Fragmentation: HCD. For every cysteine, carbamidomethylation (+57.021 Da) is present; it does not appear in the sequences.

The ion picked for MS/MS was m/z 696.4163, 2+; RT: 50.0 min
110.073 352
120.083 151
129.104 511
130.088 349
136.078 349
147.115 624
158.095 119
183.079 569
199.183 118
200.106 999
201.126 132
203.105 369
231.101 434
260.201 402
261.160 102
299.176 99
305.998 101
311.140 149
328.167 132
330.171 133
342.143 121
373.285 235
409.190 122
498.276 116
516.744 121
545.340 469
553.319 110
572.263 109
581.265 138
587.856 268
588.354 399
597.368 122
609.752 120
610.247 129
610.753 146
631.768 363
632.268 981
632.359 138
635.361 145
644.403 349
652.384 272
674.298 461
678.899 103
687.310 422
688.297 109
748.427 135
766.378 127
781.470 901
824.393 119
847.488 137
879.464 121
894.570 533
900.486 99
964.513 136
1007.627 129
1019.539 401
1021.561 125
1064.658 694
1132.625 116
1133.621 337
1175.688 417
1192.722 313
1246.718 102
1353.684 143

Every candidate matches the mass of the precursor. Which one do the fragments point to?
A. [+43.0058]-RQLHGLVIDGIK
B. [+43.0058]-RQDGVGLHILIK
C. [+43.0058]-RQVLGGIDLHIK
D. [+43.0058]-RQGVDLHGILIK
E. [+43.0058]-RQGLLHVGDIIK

E, which is [+43.0058]-RQGLLHVGDIIK.

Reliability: confident
Assignments:
y1 147.115
y2 260.201
y3 373.285
y5 545.340
y6 644.403
y7 781.470
y9 1007.627
y10 1064.658
y11 1192.722
b2 328.167
b4 498.276
b6 748.427
b7 847.488
b9 1019.539
b10 1132.625
y1-H2O 129.104
y1-NH3 130.088
y11-NH3 1175.688
y11-H2O 2+ 587.856
y11-NH3 2+ 588.354
b2-NH3 311.140
QGL internal 299.176
imm. H 110.073